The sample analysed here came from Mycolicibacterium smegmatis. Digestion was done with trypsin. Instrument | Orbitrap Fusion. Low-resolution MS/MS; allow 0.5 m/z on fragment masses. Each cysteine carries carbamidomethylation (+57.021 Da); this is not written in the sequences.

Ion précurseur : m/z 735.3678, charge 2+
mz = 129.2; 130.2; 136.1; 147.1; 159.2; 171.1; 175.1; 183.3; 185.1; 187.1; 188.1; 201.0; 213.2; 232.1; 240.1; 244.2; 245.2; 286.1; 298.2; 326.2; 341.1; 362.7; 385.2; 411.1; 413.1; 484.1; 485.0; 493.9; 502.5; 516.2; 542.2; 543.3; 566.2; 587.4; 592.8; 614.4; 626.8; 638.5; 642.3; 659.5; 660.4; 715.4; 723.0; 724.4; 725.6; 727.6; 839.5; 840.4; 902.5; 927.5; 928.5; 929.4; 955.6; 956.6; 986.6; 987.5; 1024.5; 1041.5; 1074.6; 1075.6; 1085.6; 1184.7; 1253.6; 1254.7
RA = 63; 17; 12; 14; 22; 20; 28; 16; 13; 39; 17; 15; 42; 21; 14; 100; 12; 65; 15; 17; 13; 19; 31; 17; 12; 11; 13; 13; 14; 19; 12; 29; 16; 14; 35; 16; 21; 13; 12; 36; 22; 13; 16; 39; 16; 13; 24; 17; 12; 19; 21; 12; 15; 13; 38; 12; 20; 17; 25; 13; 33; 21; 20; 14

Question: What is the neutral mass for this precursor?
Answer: The value is 1468.721 Da, the product of (m/z − 1.00728) and 2.

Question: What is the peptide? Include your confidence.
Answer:
1) DAVVVFDHAFHGR (secure)

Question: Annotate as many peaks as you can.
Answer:
a(2)	159.2
y(1)	175.1
b(2)	187.1
y(2)	232.1
b(3)	286.1
y(6)++	362.7
b(4)	385.2
y(8)++	493.9
y(4)	516.2
y(9)++	543.3
y(5)	587.4
y(10)++	592.8
y(6)	724.4
y(6) isotope	725.6
y(7)	839.5
y(7) isotope	840.4
y(8)	986.6
y(8) isotope	987.5
y(9)	1085.6
y(10)	1184.7

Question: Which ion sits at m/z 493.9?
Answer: The m/z 493.9 peak is y(8)++, meaning the last 8 residues (FDHAFHGR), charge 2+.

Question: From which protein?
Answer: (S)-3-amino-2-methylpropionate transaminase (gabT, A0R6V5), residues 151 to 163.

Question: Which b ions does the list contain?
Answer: b2, b3 and b4.